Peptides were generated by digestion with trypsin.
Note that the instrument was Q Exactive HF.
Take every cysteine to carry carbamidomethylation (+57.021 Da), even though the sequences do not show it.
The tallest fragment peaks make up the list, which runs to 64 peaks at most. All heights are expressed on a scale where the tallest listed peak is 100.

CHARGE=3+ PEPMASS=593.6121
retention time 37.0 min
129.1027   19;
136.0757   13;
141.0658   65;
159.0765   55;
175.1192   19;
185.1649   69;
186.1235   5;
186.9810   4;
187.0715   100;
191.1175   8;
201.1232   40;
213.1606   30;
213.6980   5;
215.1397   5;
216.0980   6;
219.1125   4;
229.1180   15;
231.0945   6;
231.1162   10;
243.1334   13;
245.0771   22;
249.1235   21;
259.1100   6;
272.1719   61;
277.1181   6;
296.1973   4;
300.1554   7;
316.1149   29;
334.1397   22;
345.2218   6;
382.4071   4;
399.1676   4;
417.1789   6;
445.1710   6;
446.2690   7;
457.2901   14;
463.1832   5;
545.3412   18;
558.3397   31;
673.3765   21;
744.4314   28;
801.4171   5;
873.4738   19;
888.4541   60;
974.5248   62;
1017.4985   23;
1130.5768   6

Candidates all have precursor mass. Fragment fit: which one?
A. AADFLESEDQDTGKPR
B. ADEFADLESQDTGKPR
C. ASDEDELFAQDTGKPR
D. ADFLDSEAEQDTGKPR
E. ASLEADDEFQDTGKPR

The answer is B. How many b and y ions does each candidate match? 5 for A, 11 for B, 6 for C, 7 for D and 6 for E.

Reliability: 0.99
Peak identities: a2 = 159.08, y1 = 175.12, GK internal = 186.12, b2 = 187.07, FA-CO internal = 191.12, DL-CO internal = 201.12, LE-CO internal = 215.14, SQ internal = 216.10, FA internal = 219.11, DL internal = 229.12, LE internal = 243.13, DE internal = 245.08, EF-CO internal = 249.12, EF-H2O internal = 259.11, y2 = 272.17, EF internal = 277.12, ADL internal = 300.16, b3 = 316.11, FAD internal = 334.14, b4-H2O = 445.17, y4 = 457.29, b4 = 463.18, y5 = 558.34, y7 = 801.42, y8 = 888.45, y9 = 1017.50, y10 = 1130.58